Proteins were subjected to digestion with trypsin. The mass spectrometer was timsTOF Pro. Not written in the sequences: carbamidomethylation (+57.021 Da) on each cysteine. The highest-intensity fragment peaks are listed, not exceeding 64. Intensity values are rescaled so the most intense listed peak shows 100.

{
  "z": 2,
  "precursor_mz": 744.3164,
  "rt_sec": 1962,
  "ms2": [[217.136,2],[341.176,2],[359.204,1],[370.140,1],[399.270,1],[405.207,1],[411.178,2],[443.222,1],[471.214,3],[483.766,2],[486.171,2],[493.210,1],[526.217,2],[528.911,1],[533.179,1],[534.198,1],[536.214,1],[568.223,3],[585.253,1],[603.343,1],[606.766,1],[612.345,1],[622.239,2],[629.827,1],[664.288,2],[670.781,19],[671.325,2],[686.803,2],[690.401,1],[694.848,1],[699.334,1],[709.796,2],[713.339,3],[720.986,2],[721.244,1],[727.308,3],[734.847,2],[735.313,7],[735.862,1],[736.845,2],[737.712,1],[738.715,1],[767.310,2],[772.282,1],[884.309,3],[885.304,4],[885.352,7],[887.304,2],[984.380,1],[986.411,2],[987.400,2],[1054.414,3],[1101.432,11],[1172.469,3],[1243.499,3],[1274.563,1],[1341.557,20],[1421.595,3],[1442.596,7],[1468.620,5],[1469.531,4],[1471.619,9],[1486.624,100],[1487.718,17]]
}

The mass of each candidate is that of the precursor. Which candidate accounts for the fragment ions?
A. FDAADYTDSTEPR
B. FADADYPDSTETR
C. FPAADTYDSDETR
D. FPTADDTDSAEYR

FPAADTYDSDETR, choice C. The counts of b and y ions that match are 1 for A, 2 for B, 7 for C and 3 for D.

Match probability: 99%
Explained peaks: y12 2+ = 670.781; y9 = 1101.432; precursor-H2O 2+ = 735.313; y7 = 885.352; y11 = 1243.499; y10 = 1172.469; y8 = 986.411; a2 = 217.136; y3 = 405.207